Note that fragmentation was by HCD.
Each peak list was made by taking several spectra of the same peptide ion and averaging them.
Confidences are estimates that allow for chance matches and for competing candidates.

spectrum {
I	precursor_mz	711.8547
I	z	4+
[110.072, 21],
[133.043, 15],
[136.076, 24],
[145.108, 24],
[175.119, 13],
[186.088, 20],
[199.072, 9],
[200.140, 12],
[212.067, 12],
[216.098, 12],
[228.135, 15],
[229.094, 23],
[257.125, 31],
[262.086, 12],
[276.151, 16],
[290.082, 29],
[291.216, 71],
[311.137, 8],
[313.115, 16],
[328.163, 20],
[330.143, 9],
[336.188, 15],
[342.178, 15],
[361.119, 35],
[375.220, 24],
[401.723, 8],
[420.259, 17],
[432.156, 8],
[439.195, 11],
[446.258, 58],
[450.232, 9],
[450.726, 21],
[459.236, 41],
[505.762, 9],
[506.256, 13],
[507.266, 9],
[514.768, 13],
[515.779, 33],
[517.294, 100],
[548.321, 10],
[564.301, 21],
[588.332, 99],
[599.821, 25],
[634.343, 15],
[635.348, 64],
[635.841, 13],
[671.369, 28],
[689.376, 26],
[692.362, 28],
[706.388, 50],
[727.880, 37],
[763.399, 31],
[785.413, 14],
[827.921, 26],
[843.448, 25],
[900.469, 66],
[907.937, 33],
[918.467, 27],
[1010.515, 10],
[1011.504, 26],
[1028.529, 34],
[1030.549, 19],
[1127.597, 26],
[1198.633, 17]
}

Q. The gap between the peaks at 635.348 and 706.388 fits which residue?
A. Here the gap is 71.040, a match for alanine (A) with its residue mass of 71.037.

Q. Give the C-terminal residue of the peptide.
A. Lysine, written K.

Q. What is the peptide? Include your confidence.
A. [+144.1021]-MVAAATNNLC[+57.0215]EAANAAVQGHASQEK[+144.1021], 0.99

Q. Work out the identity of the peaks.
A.
110.072,H immonium
133.043,C(cam) immonium
145.108,whole tag
186.088,internal AN
200.140,internal NL-CO
216.098,internal TN
228.135,internal NL
229.094,internal NN
257.125,internal AAN
262.086,internal C[+57.0215]E-CO
276.151,b1
290.082,internal C[+57.0215]E
291.216,y1
328.163,internal AANA
330.143,internal TNN
342.178,internal NNL
361.119,internal C[+57.0215]EA
375.220,b2
420.259,y2
432.156,internal C[+57.0215]EAA
446.258,b3
505.762,y8-H2O^2+
506.256,y8-NH3^2+
514.768,y8^2+
517.294,b4
548.321,y3
564.301,y9^2+
588.332,b5
599.821,y10^2+
635.348,y4
671.369,b6-H2O
689.376,b6
692.362,y12^2+
706.388,y5
727.880,y13^2+
763.399,y14^2+
785.413,b7-H2O
827.921,y15^2+
843.448,y6
900.469,y7
907.937,y16^2+
1010.515,y8-H2O
1011.504,y8-NH3
1028.529,y8
1030.549,b9
1127.597,y9
1198.633,y10